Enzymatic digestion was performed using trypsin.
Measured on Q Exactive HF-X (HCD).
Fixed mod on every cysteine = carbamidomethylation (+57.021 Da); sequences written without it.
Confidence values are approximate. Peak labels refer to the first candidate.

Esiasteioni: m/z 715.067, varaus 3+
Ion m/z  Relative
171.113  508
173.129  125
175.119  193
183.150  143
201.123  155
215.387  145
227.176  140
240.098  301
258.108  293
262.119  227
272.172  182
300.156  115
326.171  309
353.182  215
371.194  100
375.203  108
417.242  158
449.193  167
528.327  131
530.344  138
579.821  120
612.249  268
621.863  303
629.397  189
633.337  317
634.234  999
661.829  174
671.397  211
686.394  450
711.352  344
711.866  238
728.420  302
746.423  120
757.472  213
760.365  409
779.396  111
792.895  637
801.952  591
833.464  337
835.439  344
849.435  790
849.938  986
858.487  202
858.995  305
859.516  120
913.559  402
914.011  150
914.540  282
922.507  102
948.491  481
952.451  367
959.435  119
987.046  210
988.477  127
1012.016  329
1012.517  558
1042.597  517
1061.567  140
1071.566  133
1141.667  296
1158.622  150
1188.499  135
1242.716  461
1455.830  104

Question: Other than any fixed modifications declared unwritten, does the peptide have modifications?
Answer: No, none to report.

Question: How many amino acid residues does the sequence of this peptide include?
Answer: Length: 19 residues.

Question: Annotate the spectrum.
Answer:
mz,ion
171.113,b2
300.156,b3
353.182,EQL-H2O internal
371.194,EQL internal
375.203,LFN internal
530.344,y4
621.863,y11^2+
671.397,y12^2+
728.420,y13^2+
757.472,y6
801.952,y14^2+
858.487,y15^2+
858.995,y15^2+ M+1
913.559,y8
914.011,y16-NH3^2+
987.046,y17^2+
1042.597,y9
1141.667,y10
1242.716,y11
1455.830,y13

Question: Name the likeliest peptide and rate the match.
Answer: AVEQLFNVTVEGVQVLNRK [99%]

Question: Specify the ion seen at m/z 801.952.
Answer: m/z 801.952 = y14^2+; the last 14 residues (FNVTVEGVQVLNRK), charge 2+.

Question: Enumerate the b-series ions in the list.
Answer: b2 and b3.